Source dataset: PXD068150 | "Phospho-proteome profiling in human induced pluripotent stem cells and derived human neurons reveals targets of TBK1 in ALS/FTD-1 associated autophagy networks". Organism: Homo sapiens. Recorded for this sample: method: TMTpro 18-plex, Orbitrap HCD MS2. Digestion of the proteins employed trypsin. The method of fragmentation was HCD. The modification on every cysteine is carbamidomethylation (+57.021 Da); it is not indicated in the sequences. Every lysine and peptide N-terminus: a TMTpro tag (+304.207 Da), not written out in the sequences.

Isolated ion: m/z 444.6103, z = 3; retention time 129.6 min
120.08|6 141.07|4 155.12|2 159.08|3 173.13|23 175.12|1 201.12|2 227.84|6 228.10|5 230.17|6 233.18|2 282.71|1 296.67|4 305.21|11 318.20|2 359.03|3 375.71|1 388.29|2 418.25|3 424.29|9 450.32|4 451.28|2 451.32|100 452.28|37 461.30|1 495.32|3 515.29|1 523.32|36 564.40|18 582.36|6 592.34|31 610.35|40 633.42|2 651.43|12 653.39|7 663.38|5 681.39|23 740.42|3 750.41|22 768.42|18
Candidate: FASASIK (prob. 80%); or FASASLK (prob. 20%)
I/L variants: identical fragment masses.
Ions assigned under the best match: 451.32 is y1, 610.35 is b3, 452.28 is b1, 523.32 is b2, 592.34 is b3-H2O, 173.13 is internal SI-CO, 681.39 is b4, 750.41 is b5-H2O, 768.42 is b5, 564.40 is y2, 651.43 is y3, 305.21 is tag ion, 424.29 is a1, 653.39 is a4, 582.36 is a3, 120.08 is imm(F), 663.38 is b4-H2O, 141.07 is internal AS-H2O, 740.42 is a5, 159.08 is internal AS, 495.32 is a2, 201.12 is internal SI, 633.42 is y3-H2O, 282.71 is y2++